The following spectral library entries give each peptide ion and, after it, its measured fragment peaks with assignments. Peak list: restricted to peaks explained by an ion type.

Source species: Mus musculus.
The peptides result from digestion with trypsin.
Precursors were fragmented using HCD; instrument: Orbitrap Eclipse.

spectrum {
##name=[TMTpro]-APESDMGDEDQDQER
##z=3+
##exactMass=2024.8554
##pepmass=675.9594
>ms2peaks
173.056|460 = internal GD
175.119|1739 = y1
199.108|374 = internal PE-CO
203.066|435 = internal SD
217.082|348 = internal ES
227.066|430 = internal DE-H2O
227.103|821 = internal PE
244.093|523 = internal DQ
245.077|572 = internal DE
304.096|510 = internal DMG
304.162|849 = y2
305.215|832 = intact tag
348.257|1209 = a1
376.251|9999 = b1
415.194|695 = y3-NH3
429.161|743 = internal PESD
432.220|2683 = y3
547.247|1593 = y4
574.352|408 = a3
602.347|2430 = b3
658.279|1066 = y5-NH3
671.368|481 = b4-H2O
689.379|629 = b4
773.307|312 = y6-NH3
786.394|668 = b5-H2O
790.332|2763 = y6
804.405|7450 = b5
901.364|958 = y7-H2O
919.375|2119 = y7
935.447|460 = b6
1034.401|1415 = y8
1073.411|487 = y9-H2O
1074.399|301 = y9-NH3
1091.422|4404 = y9
1222.462|599 = y10
}
Probability correct: 99%

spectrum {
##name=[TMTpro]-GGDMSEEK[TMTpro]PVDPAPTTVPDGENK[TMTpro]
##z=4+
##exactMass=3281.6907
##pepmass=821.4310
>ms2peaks
169.097|332 = internal PA
171.113|284 = internal PT-CO
181.097|867 = internal PT-H2O
185.092|631 = internal DP-CO
199.108|347 = internal PT
213.087|657 = internal DP
270.109|449 = internal PDG
282.145|2293 = internal PTT-H2O
284.124|434 = internal DPA
300.155|371 = internal PTT
305.214|1468 = intact tag
312.155|1389 = internal PVD
399.151|513 = internal PDGE
451.320|1594 = y1
473.251|361 = y6-H2O++
480.245|849 = internal PVDPA
482.257|4892 = y6++
534.284|1300 = b3
565.363|1665 = y2
665.325|765 = b4
694.405|304 = y3
707.878|1115 = y11-H2O++
712.870|578 = b8-H2O++
721.875|8549 = b8++
734.345|391 = b5-H2O
751.426|2477 = y4
752.357|333 = b5
770.401|470 = b9++
866.453|1577 = y5
868.445|489 = b11-H2O++
877.449|9999 = b11++
881.398|708 = b6
925.976|574 = b12++
945.494|858 = y6-H2O
946.486|561 = y6-NH3
952.489|281 = b13-H2O++
961.494|6386 = b13++
963.505|9057 = y6
1010.441|771 = b7
1102.062|711 = b16-H2O++
1442.742|690 = b8
}
Probability correct: 99%